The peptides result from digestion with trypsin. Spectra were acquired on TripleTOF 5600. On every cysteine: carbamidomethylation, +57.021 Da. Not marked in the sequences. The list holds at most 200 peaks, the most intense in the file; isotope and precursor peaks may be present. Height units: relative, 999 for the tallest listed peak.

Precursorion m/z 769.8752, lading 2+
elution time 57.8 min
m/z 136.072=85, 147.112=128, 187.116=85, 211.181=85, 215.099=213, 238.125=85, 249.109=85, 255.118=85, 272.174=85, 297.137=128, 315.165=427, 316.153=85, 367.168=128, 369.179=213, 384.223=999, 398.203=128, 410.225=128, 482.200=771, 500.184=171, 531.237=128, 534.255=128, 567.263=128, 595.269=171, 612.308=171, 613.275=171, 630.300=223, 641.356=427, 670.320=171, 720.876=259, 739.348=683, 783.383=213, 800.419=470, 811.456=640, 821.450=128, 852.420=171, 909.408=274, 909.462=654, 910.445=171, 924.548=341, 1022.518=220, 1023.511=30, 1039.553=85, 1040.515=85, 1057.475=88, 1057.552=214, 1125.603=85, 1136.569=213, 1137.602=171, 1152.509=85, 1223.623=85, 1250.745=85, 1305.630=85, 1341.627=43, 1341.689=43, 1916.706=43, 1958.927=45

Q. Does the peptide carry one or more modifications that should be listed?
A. Yes, it carries phosphorylation on S13.

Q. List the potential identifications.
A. VDTSNLGIGSLPS[Phospho]AK
Match confidence: very high, 99%
Other candidates: none

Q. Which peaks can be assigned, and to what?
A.
- y1+, 147.112
- b2+, 215.099
- internal SNL, 315.165
- b3+, 316.153
- y4-H3PO4+, 384.223
- y4+, 482.200
- y12++, 612.308
- b6-NH3+, 613.275
- b6+, 630.300
- y7-H3PO4+, 641.356
- precursor-H3PO4++, 720.876
- y7+, 739.348
- b8-NH3+, 783.383
- b8+, 800.419
- y9-H3PO4+, 811.456
- y8+, 852.420
- y9+, 909.462
- y10-H3PO4+, 924.548
- y10+, 1022.518
- b11-H2O+, 1039.553
- b11-NH3+, 1040.515
- b11+, 1057.552
- y11+, 1136.569
- y12+, 1223.623
- y14-H3PO4+, 1341.689